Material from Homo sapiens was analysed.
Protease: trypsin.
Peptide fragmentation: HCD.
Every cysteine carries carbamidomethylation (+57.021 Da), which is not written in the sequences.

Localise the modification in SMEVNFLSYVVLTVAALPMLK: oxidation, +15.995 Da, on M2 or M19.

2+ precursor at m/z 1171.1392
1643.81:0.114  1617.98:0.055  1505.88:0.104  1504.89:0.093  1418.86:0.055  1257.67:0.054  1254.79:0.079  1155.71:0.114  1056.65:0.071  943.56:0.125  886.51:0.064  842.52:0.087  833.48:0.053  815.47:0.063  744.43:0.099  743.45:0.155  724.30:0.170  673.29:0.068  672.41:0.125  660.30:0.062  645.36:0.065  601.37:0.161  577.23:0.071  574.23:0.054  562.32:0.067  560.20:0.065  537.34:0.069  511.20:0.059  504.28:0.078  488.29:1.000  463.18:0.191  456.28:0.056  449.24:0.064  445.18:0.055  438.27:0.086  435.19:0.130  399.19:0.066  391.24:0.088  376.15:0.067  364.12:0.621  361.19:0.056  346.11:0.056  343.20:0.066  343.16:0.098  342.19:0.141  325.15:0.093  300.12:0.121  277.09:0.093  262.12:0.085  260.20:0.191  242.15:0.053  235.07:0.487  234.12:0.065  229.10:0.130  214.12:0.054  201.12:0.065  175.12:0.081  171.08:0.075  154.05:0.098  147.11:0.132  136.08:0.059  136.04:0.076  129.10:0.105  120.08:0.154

The signal assigned to b2 at 235.07, b3 at 364.12 and y4 at 488.29 is compatible with M2 and not with M19. The site is M2, and the peptide is written SM[Oxidation]EVNFLSYVVLTVAALPMLK.

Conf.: 0.99
Peak assignments:
- 120.08: imm(F)
- 129.10: y1-H2O
- 136.08: imm(Y)
- 147.11: y1
- 171.08: b2-CH4SO
- 201.12: int(LS)
- 214.12: int(VN)
- 229.10: int(PM)
- 234.12: int(NF-CO)
- 235.07: b2
- 242.15: int(VAA)
- 260.20: y2
- 262.12: int(NF)
- 277.09: int(M[Oxidation]E)
- 300.12: b3-CH4SO
- 325.15: int(EVN-H2O)
- 342.19: int(LPM)
- 343.16: int(EVN)
- 343.20: int(TVAA)
- 346.11: b3-H2O
- 361.19: int(VNF)
- 364.12: b3
- 376.15: int(M[Oxidation]EV)
- 391.24: y3
- 399.19: b4-CH4SO
- 435.19: a4
- 445.18: b4-H2O
- 449.24: int(SYVV)
- 463.18: b4
- 488.29: y4
- 560.20: b5-NH3
- 577.23: b5
- 601.37: y5
- 660.30: b6-CH4SO
- 672.41: y6
- 724.30: b6
- 743.45: y7
- 744.43: y14-NH3++
- 842.52: y8
- 943.56: y9
- 1056.65: y10
- 1155.71: y11
- 1254.79: y12
- 1504.89: y14
- 1505.88: y14 isotope
- 1617.98: y15